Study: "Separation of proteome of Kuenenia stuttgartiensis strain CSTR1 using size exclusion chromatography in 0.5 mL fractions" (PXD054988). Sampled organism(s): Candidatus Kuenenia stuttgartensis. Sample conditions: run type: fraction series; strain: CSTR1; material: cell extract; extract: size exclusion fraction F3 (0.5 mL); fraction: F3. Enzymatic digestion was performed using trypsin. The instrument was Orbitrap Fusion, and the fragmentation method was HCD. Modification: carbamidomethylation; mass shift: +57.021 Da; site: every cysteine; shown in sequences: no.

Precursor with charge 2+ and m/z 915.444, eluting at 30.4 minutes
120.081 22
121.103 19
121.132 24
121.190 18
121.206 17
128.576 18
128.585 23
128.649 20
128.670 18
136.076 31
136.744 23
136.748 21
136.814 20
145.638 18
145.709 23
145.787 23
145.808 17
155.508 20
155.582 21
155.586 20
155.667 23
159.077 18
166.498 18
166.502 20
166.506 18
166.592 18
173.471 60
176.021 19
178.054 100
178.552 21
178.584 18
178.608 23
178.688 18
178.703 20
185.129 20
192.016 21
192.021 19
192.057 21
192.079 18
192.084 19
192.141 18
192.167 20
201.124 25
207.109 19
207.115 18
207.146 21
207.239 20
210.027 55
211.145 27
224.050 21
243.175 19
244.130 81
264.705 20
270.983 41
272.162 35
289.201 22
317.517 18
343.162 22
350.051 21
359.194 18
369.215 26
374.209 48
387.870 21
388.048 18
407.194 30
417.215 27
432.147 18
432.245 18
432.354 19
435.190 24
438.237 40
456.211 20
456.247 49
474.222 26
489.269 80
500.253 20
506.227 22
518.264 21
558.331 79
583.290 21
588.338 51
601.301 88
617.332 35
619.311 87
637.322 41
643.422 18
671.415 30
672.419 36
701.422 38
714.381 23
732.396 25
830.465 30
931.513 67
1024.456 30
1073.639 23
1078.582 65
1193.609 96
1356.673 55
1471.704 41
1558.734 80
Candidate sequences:
* TGISDYDFTEIVGGEVK (0.99)
Mods: none
Chemical formula: C81H124N18O30
Calculated mass: 1828.8731 Da
Intensity explained: 27%
Cleavages seen: 12 of 16
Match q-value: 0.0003
Observed mass: 1828.873 Da
Annotated peaks: imm(F) = 120.081; imm(Y) = 136.076; b2 = 159.077; b3 = 272.162; int. VGGE = 343.162; b4 = 359.194; y4 = 432.245; b5-H2O = 456.211; b5 = 474.222; y5 = 489.269; y6 = 588.338; y7 = 701.422; y8 = 830.465; y9 = 931.513; y10 = 1078.582; y11 = 1193.609; y12 = 1356.673; y13 = 1471.704; y14 = 1558.734